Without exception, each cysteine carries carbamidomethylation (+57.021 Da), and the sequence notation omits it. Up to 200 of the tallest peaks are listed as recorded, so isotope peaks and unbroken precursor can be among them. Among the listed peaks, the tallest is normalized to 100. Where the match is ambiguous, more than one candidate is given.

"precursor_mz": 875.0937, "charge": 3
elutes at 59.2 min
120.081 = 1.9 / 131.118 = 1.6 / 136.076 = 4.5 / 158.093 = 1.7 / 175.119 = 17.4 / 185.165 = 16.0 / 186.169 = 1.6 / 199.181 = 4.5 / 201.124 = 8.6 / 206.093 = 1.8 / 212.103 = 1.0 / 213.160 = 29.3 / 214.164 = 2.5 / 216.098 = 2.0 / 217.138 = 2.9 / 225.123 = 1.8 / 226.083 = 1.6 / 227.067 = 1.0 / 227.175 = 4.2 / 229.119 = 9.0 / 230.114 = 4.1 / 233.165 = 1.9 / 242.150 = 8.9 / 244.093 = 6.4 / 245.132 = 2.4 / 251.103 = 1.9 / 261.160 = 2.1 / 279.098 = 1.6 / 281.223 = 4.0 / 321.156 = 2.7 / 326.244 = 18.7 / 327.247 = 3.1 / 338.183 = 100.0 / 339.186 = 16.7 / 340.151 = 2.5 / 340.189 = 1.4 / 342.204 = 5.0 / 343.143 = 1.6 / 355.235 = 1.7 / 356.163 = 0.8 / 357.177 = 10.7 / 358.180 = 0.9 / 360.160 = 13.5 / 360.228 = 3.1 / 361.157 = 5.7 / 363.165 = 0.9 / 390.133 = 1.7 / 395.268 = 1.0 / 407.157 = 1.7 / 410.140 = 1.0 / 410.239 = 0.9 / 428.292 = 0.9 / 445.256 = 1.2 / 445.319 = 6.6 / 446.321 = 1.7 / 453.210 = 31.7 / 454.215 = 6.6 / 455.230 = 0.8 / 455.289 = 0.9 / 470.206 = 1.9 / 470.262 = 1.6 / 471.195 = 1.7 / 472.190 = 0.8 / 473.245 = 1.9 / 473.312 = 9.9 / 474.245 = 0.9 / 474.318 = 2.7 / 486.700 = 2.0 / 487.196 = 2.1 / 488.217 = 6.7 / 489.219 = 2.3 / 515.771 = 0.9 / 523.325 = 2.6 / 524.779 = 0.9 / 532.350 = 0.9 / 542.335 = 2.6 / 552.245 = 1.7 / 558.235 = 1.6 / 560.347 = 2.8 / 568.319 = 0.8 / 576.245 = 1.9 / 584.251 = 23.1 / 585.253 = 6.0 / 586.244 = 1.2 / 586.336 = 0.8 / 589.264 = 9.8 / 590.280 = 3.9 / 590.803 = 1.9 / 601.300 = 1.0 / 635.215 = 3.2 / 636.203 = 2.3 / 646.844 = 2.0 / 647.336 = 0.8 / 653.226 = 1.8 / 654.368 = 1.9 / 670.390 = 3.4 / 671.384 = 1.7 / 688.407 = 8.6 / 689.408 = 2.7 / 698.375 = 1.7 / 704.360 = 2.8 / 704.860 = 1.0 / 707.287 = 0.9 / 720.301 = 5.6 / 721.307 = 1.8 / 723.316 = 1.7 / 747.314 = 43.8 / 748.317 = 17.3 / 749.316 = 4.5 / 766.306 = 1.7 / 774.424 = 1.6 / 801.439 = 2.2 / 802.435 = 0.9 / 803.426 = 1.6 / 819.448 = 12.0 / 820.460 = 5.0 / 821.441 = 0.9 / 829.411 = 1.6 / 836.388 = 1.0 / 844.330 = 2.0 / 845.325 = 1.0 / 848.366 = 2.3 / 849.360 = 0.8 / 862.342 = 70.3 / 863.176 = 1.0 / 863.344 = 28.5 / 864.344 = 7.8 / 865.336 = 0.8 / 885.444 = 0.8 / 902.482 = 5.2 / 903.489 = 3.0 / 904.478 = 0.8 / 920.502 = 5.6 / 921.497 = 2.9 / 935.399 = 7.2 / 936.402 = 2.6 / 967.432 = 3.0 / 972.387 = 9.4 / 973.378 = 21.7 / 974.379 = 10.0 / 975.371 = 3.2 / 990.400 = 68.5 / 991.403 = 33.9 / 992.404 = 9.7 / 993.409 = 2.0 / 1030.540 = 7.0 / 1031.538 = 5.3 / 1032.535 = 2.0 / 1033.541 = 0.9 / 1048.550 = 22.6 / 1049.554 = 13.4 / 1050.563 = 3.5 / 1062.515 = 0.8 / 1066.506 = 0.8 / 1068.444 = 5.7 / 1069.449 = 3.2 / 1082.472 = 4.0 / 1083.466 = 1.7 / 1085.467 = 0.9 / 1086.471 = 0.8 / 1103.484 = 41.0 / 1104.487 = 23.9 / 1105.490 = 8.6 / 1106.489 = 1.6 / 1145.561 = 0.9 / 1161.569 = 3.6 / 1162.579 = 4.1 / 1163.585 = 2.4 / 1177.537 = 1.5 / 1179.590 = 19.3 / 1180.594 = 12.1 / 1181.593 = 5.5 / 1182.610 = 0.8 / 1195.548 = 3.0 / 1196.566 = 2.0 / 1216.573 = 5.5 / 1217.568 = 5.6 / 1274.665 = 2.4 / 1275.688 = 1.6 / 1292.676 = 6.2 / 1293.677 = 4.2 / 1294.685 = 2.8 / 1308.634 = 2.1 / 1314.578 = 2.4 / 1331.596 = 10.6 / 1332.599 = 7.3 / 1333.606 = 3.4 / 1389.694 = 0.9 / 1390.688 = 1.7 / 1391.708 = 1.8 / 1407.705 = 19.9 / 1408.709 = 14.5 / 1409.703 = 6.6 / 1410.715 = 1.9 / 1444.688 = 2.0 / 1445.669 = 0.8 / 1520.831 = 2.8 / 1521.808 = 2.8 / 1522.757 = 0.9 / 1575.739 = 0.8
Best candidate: VLLFSQMTQMLDILQDYMDYR [0.99]
Theoretical neutral mass: 2622.2532 Da | Intensity explained: 86% | Bonds covered: 18 of 20 | Organism: Homo sapiens | Observed mass: 2622.259 Da | Order taken from the database: V1-L2, T8-Q9
Marked peaks: 120.081 [Imm-F] | 136.076 [Imm-Y] | 158.093 [y1-NH3] | 175.119 [y1] | 185.165 [a2] | 186.169 [a2 isotope] | 199.181 [int. LL-CO] | 201.124 [int. LD-CO] | 212.103 [int. TQ-H2O] | 213.160 [b2] | 214.164 [b2 isotope] | 216.098 [int. SQ] | 217.138 [int. ML-CO] | 227.175 [int. LL] | 229.119 [int. LD] | 230.114 [int. TQ] | 233.165 [int. LF-CO] | 242.150 [int. LQ] | 244.093 [int. QD] | 245.132 [int. ML] | 251.103 [int. DY-CO] | 261.160 [int. LF] | 279.098 [int. DY] | 321.156 [y2-NH3] | 326.244 [b3] | 327.247 [b3 isotope] | 338.183 [y2] | 339.186 [y2 isotope] | 340.189 [y2 2nd isotope] | 342.204 [int. LDI] | 343.143 [int. QMT-H2O] | 355.235 [int. ILQ] | 357.177 [int. LQD] | 358.180 [int. LQD isotope] | 360.160 [int. MLD] | 361.157 [int. QMT] | 363.165 [int. FSQ] | 407.157 [int. QDY] | 410.140 [int. DYM] | 445.319 [a4] | 446.321 [a4 isotope] | 453.210 [y3] | 454.215 [y3 isotope] | 455.289 [int. LDIL] | 470.262 [int. DILQ] | 473.245 [int. MLDI] | 473.312 [b4] | 474.245 [int. MLDI isotope] | 474.318 [b4 isotope] | 486.700 [y7-H2O 2+] | 487.196 [y7-NH3 2+] | 488.217 [int. QMLD] | 489.219 [int. QMLD isotope] | 532.350 [a5] | 542.335 [b5-H2O] | 552.245 [y8 2+] | 560.347 [b5] | 584.251 [y4] | 585.253 [y4 isotope] | 670.390 [b6-H2O] | 671.384 [b6-NH3] | 688.407 [b6] | 689.408 [b6 isotope] | 747.314 [y5] | 748.317 [y5 isotope] | 749.316 [y5 2nd isotope] | 801.439 [b7-H2O] | 819.448 [b7] | 844.330 [y6-H2O] | 862.342 [y6] | 863.344 [y6 isotope] | 864.344 [y6 2nd isotope] | 902.482 [b8-H2O] | 903.489 [b8-H2O isotope] | 972.387 [y7-H2O] | 973.378 [y7-NH3] | 974.379 [y7-NH3 isotope] | 990.400 [y7] | 991.403 [y7 isotope] | 992.404 [y7 2nd isotope] | 993.409 [y7 3rd isotope] | 1030.540 [b9-H2O] | 1031.538 [b9-H2O isotope] | 1032.535 [b9-H2O 2nd isotope] | 1033.541 [b9-H2O 3rd isotope] | 1048.550 [b9] | 1049.554 [b9 isotope] | 1050.563 [b9 2nd isotope] | 1085.467 [y8-H2O] | 1086.471 [y8-H2O isotope] | 1103.484 [y8] | 1104.487 [y8 isotope] | 1105.490 [y8 2nd isotope] | 1106.489 [y8 3rd isotope] | 1179.590 [b10] | 1180.594 [b10 isotope] | 1181.593 [b10 2nd isotope] | 1216.573 [y9] | 1217.568 [y9 isotope] | 1274.665 [b11-H2O] | 1292.676 [b11] | 1293.677 [b11 isotope] | 1294.685 [b11 2nd isotope] | 1314.578 [y10-NH3] | 1331.596 [y10] | 1332.599 [y10 isotope] | 1333.606 [y10 2nd isotope] | 1389.694 [b12-H2O] | 1390.688 [b12-NH3] | 1407.705 [b12] | 1408.709 [b12 isotope] | 1409.703 [b12 2nd isotope] | 1410.715 [b12 3rd isotope] | 1444.688 [y11]

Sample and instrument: The biological material was derived from Homo sapiens. enzyme=trypsin. Ions fragmented via HCD.